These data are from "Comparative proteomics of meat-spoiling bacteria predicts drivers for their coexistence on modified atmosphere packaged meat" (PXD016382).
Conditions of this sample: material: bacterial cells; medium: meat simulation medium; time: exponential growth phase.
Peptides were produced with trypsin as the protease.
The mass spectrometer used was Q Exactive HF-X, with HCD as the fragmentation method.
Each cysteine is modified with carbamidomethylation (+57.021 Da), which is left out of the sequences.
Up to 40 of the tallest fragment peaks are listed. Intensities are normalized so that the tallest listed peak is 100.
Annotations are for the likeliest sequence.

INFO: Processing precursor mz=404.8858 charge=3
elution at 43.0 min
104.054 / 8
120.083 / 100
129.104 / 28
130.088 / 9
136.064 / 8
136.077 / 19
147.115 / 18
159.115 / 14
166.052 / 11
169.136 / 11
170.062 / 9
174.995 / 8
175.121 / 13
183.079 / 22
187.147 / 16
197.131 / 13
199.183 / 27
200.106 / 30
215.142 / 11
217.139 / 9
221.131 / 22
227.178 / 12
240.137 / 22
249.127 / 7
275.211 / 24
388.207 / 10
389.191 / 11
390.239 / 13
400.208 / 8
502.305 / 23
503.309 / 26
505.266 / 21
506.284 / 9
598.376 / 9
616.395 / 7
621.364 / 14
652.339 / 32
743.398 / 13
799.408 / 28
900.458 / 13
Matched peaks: imm(F) at 120.083 | y1-18 at 129.104 | y1-17 at 130.088 | y1 at 147.115 | b2-17 at 183.079 | internal LT-28 at 187.147 | internal LT-18 at 197.131 | b2 at 200.106 | internal LT at 215.142 | internal TF-28 at 221.131 | internal TF at 249.127 | y2 at 275.211 | y3 at 390.239 | y6^2 at 400.208 | y4 at 505.266 | y5 at 652.339 | y6 at 799.408 | y7 at 900.458
Plausible peptides:
  AQLTFFDDKK (prob. 99%)
Precursor error: +13.9 ppm
Intensity explained: 59%
Bonds covered: 8 of 9
Protein: Cof-type HAD-IIB family hydrolase (RAK27_16935, A0AAW9KB16)
Protein's organism: Carnobacterium maltaromaticum
Precursor neutral mass: 1211.636 Da
Residues whose order the peaks leave open: A1-Q2